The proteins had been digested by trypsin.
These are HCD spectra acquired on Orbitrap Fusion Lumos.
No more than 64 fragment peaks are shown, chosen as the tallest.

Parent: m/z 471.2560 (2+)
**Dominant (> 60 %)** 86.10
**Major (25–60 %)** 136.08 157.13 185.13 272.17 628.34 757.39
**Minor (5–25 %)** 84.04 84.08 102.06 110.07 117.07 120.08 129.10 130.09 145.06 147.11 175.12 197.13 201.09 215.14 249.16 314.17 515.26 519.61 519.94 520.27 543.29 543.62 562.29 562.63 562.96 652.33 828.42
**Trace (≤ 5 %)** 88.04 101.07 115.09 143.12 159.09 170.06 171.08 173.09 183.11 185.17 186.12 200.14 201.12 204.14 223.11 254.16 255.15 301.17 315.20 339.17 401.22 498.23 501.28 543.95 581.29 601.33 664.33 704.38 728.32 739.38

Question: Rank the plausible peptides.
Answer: LAELNEPR
Reliability: 99%
Close rivals: none

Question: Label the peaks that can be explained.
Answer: 175.12 y(1), 272.17 y(2), 401.22 y(3), 515.26 y(4), 628.34 y(5), 757.39 y(6), 828.42 y(7), 185.13 b(2), 314.17 b(3), 254.16 y(2)-H2O, 255.15 y(2)-NH3, 498.23 y(4)-NH3, 739.38 y(6)-H2O, 652.33 b(6)-H2O, 157.13 a(2), 173.09 int AE-CO, 201.09 int AE, 84.04 immonium E-H2O, 86.10 immonium L/I, 102.06 immonium E

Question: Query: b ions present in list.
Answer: b2 and b3.

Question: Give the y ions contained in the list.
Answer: y1, y2, y3, y4, y5, y6 and y7.

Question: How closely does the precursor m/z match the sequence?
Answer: m/z (calc) = 471.2562; error = -0.4 ppm.

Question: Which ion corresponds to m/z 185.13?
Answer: m/z 185.13: b(2), the first 2 residues (LA), charge 1+.